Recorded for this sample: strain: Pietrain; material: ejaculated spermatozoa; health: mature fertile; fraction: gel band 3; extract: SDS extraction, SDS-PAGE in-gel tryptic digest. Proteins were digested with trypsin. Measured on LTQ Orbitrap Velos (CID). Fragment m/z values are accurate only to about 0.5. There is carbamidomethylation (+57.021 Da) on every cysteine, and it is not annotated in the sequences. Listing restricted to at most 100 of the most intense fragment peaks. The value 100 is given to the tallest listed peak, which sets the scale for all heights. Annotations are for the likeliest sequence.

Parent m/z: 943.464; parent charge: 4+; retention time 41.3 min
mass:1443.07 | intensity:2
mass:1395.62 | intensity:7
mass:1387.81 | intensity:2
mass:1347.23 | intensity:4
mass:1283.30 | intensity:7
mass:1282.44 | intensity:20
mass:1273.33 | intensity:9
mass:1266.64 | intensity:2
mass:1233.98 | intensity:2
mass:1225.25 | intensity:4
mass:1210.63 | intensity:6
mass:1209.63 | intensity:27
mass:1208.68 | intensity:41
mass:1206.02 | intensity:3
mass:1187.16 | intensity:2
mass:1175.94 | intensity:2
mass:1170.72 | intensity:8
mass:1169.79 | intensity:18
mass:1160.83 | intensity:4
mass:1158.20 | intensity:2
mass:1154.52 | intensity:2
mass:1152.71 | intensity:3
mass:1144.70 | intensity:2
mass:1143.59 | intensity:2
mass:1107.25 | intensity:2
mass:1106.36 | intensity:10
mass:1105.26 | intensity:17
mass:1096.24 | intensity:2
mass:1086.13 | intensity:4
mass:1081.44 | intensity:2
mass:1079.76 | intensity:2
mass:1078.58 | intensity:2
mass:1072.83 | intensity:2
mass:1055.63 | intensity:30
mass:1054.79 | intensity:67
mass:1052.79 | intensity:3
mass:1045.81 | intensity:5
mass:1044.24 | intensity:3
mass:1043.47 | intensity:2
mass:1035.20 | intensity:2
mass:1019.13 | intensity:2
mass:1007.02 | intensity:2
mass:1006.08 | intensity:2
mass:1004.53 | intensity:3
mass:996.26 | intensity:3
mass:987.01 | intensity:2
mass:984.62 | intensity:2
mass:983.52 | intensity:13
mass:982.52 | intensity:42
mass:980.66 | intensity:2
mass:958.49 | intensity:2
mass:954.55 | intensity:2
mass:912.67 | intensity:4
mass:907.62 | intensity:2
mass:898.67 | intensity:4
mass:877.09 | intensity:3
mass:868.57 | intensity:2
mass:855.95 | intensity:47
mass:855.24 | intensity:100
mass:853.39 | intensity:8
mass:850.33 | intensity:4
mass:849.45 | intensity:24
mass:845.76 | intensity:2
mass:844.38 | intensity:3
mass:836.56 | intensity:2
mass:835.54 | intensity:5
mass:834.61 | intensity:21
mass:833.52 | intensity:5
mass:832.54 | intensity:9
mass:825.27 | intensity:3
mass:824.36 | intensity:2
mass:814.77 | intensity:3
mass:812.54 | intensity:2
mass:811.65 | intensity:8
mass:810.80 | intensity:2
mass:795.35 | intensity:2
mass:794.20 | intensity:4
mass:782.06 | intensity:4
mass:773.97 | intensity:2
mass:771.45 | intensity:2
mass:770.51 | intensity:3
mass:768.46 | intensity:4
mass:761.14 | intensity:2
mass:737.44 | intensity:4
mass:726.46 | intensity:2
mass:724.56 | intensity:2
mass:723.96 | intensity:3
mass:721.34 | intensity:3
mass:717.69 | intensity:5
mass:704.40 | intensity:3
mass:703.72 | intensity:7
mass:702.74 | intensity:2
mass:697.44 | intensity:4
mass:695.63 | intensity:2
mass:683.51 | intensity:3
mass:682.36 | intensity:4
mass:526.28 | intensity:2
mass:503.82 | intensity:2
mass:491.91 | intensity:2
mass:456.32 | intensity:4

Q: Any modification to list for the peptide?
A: No modification to report.

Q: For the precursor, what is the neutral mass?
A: (m/z − 1.00728) × 4 = 3769.827 Da.

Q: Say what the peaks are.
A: 811.65 is y8; 912.67 is y9; 834.61 is y16(2+); 1006.08 is y19(2+); 1054.79 is y20(2+); 1105.26 is y21(2+); 1282.44 is y24(2+); 855.24 is y24(3+); 456.32 is b4; 853.39 is b7; 982.52 is b8; 1208.68 is b10; 832.54 is b14(2+); 1273.33 is y24-18(2+); 1169.79 is y11 or y22(2+); 812.54 is y8 isotope; 983.52 is b8 isotope; 1209.63 is b10 isotope

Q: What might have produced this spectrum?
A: LVSRPNWEPEPQETPNTQPESGQEKTPIAQPASK
Est. probability: 0.90
Other candidates: none close